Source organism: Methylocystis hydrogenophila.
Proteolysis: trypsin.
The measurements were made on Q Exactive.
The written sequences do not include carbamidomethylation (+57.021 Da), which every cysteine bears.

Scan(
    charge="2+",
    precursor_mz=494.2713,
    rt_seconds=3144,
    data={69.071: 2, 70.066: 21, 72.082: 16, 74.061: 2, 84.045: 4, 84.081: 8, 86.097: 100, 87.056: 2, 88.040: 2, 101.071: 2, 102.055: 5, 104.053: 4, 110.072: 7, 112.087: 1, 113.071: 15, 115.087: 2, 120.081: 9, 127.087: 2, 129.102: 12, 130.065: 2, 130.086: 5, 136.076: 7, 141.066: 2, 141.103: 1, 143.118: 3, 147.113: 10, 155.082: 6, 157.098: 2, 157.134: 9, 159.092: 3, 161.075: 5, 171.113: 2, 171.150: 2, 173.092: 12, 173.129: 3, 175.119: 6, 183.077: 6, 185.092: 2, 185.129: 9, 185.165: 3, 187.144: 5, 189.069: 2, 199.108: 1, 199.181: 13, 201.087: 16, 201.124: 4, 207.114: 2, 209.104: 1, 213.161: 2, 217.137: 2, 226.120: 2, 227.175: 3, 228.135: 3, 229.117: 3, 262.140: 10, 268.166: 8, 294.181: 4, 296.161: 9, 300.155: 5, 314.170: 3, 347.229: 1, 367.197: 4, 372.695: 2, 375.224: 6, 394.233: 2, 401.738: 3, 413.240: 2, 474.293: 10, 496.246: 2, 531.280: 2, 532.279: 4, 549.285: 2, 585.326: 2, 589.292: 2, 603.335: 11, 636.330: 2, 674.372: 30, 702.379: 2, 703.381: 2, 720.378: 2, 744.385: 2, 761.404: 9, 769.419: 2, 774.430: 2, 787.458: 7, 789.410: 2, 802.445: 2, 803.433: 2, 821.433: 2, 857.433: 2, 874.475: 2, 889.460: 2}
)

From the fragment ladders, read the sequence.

Neutral mass 986.528 Da (precursor m/z 494.2713, 2+).

Take water plus a proton (19.018) as the start and read the y series from the C-terminus:
y1 147.113: +128.095 = K
y2 262.140: +115.027 = D
y3 375.224: +113.084 = L/I
y4 474.293: +99.069 = V
y5 603.335: +129.042 = E
y6 674.372: +71.037 = A
y7 787.458: +113.086 = L/I
What is left from the last y ion to MH+: 200.08 = a gap that fits A + E (order open)

The b ions, taken from the N-terminus, build up from a proton (1.007):
b2 201.087: +200.080 = a gap that fits A + E (order open)
b3 314.170: +113.083 = L/I

Partial sequence: [200.080 Da]LAEVLDK. L stands for leucine or isoleucine, which have the same mass.

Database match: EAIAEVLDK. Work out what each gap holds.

200.080: EA, 200.080 by calculation
Peptide mass: 986.528 Da (calculated).

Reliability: 99%
Assigned peaks: imm(V) 72.082, imm(E-H2O) 84.045, imm(K-NH3) 84.081, imm(L/I) 86.097, imm(D) 88.040, a1 102.055, y1-H2O 129.102, y1-NH3 130.086, y1 147.113, int AI-CO 157.134, a2 173.092, b2-H2O 183.077, int AI 185.129, int VL-CO 185.165, b2 201.087, int EV-CO 201.124, int VL 213.161, int EV 229.117, y2 262.140, b3-H2O 296.161, int AEV 300.155, b3 314.170, b4-H2O 367.197, y3 375.224, y7^2+ 394.233, int IAEV 413.240, y4 474.293, y5-H2O 585.326, y5 603.335, y6 674.372, y7 787.458